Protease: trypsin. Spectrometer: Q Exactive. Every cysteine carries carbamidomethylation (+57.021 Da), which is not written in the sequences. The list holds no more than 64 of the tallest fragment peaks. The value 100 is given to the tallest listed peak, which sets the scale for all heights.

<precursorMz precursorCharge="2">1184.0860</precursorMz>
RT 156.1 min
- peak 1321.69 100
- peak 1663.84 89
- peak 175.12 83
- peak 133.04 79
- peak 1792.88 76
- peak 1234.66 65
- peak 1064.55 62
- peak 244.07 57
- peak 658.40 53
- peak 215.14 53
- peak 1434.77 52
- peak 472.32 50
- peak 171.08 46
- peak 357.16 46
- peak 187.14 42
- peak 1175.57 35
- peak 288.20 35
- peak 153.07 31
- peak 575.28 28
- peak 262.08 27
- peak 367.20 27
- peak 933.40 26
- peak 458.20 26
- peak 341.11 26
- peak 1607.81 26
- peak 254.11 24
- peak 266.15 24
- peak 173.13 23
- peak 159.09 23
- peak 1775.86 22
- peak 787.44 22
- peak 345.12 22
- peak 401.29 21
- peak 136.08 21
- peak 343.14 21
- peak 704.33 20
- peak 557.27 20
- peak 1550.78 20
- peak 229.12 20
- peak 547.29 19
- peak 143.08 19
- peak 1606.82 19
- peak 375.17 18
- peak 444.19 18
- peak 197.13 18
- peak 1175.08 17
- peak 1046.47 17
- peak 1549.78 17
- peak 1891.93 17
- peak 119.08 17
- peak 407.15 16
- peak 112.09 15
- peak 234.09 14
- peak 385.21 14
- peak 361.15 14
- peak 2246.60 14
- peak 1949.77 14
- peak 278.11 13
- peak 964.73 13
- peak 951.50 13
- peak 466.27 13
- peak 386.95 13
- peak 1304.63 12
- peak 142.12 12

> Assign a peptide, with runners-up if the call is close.
- LTCTVEGGDISGINYEWALLR - firm, 99%

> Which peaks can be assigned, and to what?
112.09 Imm-R-NH3, 133.04 Imm-C(cam), 136.08 Imm-Y, 159.09 Imm-W, 175.12 y1, 187.14 a2, 197.13 b2-H2O, 215.14 b2, 229.12 internal-VE, 234.09 internal-TC-CO, 244.07 internal-TC-H2O, 262.08 internal-TC, 278.11 internal-NY, 288.20 y2, 343.14 internal-CTV-H2O, 357.16 b3-H2O, 361.15 internal-CTV, 375.17 b3, 401.29 y3, 407.15 internal-NYE, 458.20 b4-H2O, 472.32 y4, 547.29 a5, 557.27 b5-H2O, 575.28 b5, 658.40 y5, 704.33 b6, 787.44 y6, 933.40 b9, 1046.47 b10, 1064.55 y8, 1175.08 p-H2O 2+, 1175.57 p-NH3 2+, 1234.66 y10, 1321.69 y11, 1434.77 y12, 1606.82 y14, 1607.81 y14 iso1, 1663.84 y15, 1775.86 y16-NH3, 1792.88 y16, 1891.93 y17

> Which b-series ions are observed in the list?
b2, b3, b5, b6, b9 and b10.

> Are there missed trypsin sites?
Zero.

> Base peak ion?
You are looking at y11 at m/z 1321.69, which corresponds to the last 11 residues (SGINYEWALLR), charge 1+.

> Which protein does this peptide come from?
UNC-52/Perlecan, putative (Bm8494, A0A4E9FES7), residues 2287 to 2307.